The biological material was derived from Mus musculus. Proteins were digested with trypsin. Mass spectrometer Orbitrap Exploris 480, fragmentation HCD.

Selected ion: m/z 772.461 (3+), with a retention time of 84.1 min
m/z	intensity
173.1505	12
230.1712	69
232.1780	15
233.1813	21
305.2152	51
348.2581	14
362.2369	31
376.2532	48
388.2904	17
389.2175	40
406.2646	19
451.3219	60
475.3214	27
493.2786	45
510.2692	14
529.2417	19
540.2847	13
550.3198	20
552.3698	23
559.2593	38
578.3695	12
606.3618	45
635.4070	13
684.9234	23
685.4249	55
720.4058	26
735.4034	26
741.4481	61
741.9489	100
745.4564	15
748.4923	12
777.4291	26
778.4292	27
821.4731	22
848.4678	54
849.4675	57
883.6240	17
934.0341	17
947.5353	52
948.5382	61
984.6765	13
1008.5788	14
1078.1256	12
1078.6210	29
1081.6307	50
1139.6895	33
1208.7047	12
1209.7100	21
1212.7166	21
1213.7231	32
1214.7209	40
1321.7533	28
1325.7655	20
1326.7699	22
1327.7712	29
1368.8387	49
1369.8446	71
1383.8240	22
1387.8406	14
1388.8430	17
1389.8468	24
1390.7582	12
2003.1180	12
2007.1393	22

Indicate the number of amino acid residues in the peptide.
Number of residues: 14.

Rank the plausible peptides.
{"(+304.21)-GMLNGAVPSEATK(+304.21)K(+304.21)": "near certain, 99%"}

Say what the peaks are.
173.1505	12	unassigned
230.1712	69	unassigned
232.1780	15	unassigned
233.1813	21	unassigned
305.2152	51	intact tag
348.2581	14	unassigned
362.2369	31	b1
376.2532	48	unassigned
388.2904	17	unassigned
389.2175	40	unassigned
406.2646	19	unassigned
451.3219	60	y1
475.3214	27	unassigned
493.2786	45	b2
510.2692	14	unassigned
529.2417	19	unassigned
540.2847	13	unassigned
550.3198	20	unassigned
552.3698	23	unassigned
559.2593	38	unassigned
578.3695	12	a3
606.3618	45	b3
635.4070	13	unassigned
684.9234	23	y7++
685.4249	55	unassigned
720.4058	26	b4
735.4034	26	unassigned
741.4481	61	unassigned
741.9489	100	unassigned
745.4564	15	unassigned
748.4923	12	unassigned
777.4291	26	b5
778.4292	27	unassigned
821.4731	22	unassigned
848.4678	54	b6
849.4675	57	b6 M+1
883.6240	17	y2
934.0341	17	unassigned
947.5353	52	b7
948.5382	61	b7 M+1
984.6765	13	y3
1008.5788	14	unassigned
1078.1256	12	unassigned
1078.6210	29	unassigned
1081.6307	50	unassigned
1139.6895	33	unassigned
1208.7047	12	unassigned
1209.7100	21	unassigned
1212.7166	21	unassigned
1213.7231	32	unassigned
1214.7209	40	unassigned
1321.7533	28	unassigned
1325.7655	20	unassigned
1326.7699	22	unassigned
1327.7712	29	unassigned
1368.8387	49	y7
1369.8446	71	y7 M+1
1383.8240	22	unassigned
1387.8406	14	unassigned
1388.8430	17	unassigned
1389.8468	24	unassigned
1390.7582	12	unassigned
2003.1180	12	unassigned
2007.1393	22	unassigned